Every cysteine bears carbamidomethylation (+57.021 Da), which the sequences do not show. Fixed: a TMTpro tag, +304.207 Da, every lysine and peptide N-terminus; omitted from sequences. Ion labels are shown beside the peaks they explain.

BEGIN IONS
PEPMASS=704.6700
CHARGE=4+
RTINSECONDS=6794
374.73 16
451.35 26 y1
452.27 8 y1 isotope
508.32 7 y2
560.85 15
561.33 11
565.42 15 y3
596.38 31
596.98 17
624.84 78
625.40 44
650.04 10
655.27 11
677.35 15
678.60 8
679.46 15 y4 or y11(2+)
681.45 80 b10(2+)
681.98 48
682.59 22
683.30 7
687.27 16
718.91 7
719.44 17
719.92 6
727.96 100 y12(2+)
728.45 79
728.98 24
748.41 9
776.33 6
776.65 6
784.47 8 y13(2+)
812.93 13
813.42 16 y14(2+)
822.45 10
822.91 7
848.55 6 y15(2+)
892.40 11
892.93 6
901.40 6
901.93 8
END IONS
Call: LAELFLEAGLPPGVLNVVNGGK (prob. 0.90)
Modifications: only the fixed ones; Calculated monoisotopic mass: 2814.6504 Da; Bonds covered: 7 of 21; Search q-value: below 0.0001; Protein: methylmalonate-semialdehyde dehydrogenase (CoA acylating) (KY5_7614, A0A291QM61); Position in protein: 186-207; Organism: Streptomyces formicae; Order not shown by the fragments: L1-E7, P11-N19

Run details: The sample originates from Streptomyces formicae. Sample details: material: whole-cell biomass; medium: SFM agar; time: 5 days growth. The protease used was trypsin. Peptides were fragmented with CID and the spectra were recorded on Orbitrap Eclipse. Fragment tolerance: 0.5 m/z.